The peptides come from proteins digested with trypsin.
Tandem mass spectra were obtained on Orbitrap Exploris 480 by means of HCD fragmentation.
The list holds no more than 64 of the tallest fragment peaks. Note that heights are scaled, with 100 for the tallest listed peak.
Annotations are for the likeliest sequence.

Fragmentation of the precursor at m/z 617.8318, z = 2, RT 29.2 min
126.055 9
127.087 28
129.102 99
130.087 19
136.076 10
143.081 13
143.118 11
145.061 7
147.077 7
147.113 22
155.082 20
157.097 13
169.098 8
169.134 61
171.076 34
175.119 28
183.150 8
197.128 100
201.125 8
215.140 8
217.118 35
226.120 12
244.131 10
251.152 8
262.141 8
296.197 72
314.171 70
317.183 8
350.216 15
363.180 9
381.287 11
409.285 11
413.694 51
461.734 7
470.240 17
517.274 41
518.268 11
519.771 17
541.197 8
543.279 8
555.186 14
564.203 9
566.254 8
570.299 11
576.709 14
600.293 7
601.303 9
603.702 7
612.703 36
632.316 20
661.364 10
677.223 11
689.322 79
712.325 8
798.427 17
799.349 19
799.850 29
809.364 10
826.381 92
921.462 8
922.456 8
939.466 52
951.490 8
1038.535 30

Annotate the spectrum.
175.119  y1
517.274  y5
689.322  y7
826.381  y8
413.694  y8++
939.466  y9
470.240  y9++
1038.535  y10
519.771  y10++
197.128  b2
296.197  b3
409.285  b4
921.462  y9-H2O
169.134  a2
381.287  a4
145.061  internal-GS
251.152  internal-LH
350.216  internal-VLH

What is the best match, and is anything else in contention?
1) PVVLHGDGSPTR (confident)

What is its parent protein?
NAD(P)-binding domain-containing protein (SEUCBS140593_001771, A0ABP0B1S0, Sporothrix eucalyptigena), residues 248 to 259; number of other genes with the same peptide: 2.

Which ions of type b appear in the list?
b2, b3 and b4.

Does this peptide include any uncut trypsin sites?
Zero missed sites.

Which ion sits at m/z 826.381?
The annotation at m/z 826.381 is y8, which stands for the last 8 residues (HGDGSPTR), charge 1+.